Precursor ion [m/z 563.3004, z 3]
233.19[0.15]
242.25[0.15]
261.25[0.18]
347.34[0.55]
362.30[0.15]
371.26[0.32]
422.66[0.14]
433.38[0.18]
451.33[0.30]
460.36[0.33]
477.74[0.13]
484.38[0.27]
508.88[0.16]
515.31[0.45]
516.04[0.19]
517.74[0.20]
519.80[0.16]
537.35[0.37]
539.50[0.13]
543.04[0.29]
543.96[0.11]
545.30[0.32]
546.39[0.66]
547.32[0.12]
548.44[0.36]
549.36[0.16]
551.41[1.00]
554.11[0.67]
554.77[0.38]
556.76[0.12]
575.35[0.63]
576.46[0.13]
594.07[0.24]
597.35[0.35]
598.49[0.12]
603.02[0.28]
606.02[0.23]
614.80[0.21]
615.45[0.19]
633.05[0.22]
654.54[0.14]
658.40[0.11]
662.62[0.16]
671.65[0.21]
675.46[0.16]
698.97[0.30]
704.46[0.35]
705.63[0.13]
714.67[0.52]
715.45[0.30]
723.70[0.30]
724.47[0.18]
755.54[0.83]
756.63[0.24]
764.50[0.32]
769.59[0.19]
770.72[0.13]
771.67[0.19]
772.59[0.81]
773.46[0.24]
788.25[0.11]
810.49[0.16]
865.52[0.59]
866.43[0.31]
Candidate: IKLEIGN(+0.98)GGTEDITAR (high)
Calculated mass: 1686.8788 Da | Cleavages seen: 10 of 15 | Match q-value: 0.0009 | Observed mass: 1686.879 Da | Order taken from the database: L3-E4, G8-T10, T14-R16
Labelled peaks:
  546.39 y11 2+
  575.35 y5
  347.34 y3
  597.35 b5
  704.46 y6
  460.36 y4
  603.02 y12 2+
  484.38 b4
  606.02 b12-H2O 2+
  671.65 b13 2+
  614.80 b12 2+
  517.74 y10 2+
  769.59 b7
  242.25 b2
  654.54 b6
  705.63 y6 isotope
  576.46 y5 isotope
  598.49 b5 isotope
  788.25 y15 2+

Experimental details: Species in the dataset: Bathymodiolus thermophilus and Bathymodiolus azoricus. Sample conditions: material: gill tissue. Digested with trypsin. Fragments were measured at unit resolution, so match them within 0.5 m/z.